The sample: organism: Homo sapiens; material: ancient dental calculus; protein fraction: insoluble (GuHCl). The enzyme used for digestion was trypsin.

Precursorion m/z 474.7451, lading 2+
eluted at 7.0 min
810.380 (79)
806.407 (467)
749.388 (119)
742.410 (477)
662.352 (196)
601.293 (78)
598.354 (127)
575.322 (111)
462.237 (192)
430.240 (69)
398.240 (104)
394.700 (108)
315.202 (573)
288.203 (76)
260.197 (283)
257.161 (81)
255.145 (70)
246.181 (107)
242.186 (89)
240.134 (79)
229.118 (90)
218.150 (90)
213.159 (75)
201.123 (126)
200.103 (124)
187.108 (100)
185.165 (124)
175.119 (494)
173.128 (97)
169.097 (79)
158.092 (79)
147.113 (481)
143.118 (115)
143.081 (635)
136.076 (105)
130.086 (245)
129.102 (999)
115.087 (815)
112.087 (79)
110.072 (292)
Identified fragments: y1 (147.11); y2 (218.15); y3 (315.20); y4 (462.24); y5 (575.32); y6 (662.35); y7 (749.39); y8 (806.41); b2 (143.08); b3 (200.10); y1-H2O (129.10); y1-NH3 (130.09); y2-NH3 (201.12); y4-CH4SO (398.24); y6-CH4SO (598.35); y8-CH4SO (742.41); y8-H2O^2 (394.70); a2 (115.09); int(PA) (169.10)
ID: AAGSSIM(+15.99)PAK, probability 0.99
Modified residues: oxidation on M7
Residues the ladder does not order: none